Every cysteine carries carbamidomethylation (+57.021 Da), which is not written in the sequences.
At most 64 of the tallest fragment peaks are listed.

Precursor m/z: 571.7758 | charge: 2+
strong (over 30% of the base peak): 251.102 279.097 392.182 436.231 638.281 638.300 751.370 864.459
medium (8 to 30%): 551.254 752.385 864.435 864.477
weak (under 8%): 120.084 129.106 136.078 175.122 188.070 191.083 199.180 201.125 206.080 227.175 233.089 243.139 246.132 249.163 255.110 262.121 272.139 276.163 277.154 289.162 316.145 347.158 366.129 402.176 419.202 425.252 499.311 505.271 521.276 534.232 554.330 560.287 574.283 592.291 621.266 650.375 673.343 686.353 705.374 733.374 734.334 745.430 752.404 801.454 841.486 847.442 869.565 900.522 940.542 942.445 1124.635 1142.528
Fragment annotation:
175.12	y1
289.16	y2
436.23	y3
551.25	y4
638.28	y5
751.37	y6
864.46	y7
279.10	b2
392.18	b3
505.27	b4
592.29	b5
272.14	y2-NH3
419.20	y3-NH3
534.23	y4-NH3
621.27	y5-NH3
733.37	y6-H2O
734.33	y6-NH3
847.44	y7-NH3
574.28	b5-H2O
251.10	a2
199.18	internal LL-CO
201.13	internal LS
227.18	internal LL
277.15	internal YL
136.08	imm(Y)
Plausible peptides: {"DYLLSDFNR": "99%"}
Mods: none | Molecular formula: C51H75N13O17 | Monoisotopic mass: 1141.5404 Da | Precursor error: -2.9 ppm | Explained intensity: 71% | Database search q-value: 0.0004 | Observed mass: 1141.537 Da | Residues the ladder does not order: D1-Y2

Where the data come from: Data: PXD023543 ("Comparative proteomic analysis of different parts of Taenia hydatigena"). This sample is of Taenia hydatigena origin. The protein sample was treated with trypsin for digestion. Which instrument? TripleTOF 5600.